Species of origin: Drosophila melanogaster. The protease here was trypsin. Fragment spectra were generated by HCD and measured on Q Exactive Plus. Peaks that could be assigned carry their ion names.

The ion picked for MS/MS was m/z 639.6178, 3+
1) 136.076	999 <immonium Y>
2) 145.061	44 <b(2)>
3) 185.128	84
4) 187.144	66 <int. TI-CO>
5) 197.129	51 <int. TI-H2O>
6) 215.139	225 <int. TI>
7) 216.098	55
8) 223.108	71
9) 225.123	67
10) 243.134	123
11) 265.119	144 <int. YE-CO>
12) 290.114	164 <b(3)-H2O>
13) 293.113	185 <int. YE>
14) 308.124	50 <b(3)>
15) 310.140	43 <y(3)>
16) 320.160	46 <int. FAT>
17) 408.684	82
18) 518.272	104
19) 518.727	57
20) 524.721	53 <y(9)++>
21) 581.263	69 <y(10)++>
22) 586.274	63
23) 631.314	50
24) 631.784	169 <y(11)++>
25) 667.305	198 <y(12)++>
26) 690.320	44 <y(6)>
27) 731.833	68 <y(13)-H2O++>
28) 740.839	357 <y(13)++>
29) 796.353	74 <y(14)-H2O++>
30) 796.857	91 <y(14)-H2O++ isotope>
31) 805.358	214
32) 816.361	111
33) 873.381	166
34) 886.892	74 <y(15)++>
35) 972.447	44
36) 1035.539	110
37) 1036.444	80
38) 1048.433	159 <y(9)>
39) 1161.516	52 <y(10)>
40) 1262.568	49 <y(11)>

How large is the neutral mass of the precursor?
Mass (neutral) 1915.832 Da, computed as (m/z − 1.00728) × 3.

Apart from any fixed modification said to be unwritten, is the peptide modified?
No, there is none to report.

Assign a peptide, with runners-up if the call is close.
GSYEFATIDQDKDHFGS
ID confidence: 99%
Other candidates: none close

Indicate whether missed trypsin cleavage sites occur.
Yes; the enzyme missed 1, after K12.